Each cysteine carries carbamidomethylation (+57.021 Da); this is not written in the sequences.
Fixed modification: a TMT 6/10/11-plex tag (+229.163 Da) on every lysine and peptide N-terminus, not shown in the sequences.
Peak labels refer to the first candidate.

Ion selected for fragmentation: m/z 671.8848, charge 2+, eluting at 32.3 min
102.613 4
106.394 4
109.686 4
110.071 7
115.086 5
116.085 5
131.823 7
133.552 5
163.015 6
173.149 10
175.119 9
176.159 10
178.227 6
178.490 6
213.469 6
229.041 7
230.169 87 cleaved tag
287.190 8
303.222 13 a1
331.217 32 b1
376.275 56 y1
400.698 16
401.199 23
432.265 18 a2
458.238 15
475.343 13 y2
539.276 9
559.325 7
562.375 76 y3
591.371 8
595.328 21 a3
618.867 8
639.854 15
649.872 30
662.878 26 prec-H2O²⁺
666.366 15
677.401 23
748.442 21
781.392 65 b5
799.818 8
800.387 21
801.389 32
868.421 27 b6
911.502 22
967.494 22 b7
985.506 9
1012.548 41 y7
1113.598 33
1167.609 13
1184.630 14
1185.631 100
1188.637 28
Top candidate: TEYSASVK (prob. 85%)
Precursor mass error: +0.4 ppm
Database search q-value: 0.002
Measured neutral mass: 1341.755 Da

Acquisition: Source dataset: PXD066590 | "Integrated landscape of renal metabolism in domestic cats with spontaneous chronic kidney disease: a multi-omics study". Sample source (organism): Felis catus. Sample conditions: material: kidney cortex. Peptides were produced with trypsin as the protease. Instrument | Orbitrap Fusion Lumos.